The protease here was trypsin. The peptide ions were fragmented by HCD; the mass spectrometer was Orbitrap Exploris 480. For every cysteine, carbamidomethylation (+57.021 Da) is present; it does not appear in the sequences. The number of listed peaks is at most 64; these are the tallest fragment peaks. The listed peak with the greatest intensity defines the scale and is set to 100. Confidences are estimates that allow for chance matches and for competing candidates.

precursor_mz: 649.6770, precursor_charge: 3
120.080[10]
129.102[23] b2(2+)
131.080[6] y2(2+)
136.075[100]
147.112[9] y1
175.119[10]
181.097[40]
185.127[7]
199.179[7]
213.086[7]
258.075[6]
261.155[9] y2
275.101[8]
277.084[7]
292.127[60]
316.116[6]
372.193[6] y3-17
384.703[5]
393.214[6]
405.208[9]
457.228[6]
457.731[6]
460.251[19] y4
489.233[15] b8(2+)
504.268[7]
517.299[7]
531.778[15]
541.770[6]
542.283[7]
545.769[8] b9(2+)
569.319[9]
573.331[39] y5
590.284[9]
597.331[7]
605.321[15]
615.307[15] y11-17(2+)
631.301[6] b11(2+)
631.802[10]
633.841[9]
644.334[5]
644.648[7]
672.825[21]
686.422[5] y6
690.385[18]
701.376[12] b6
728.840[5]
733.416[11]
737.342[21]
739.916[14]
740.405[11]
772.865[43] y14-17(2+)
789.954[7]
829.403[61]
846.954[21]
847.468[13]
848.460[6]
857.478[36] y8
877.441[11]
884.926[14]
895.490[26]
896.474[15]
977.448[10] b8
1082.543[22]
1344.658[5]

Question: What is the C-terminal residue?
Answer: K, that is, lysine.

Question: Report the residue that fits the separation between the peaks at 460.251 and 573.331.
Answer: It works out to 113.080, which fits leucine or isoleucine (L/I) (residue mass 113.084).

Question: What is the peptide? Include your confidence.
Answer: KKEDSIM[Oxidation]ELGNILAQNK
Assignment confidence: secure, 99%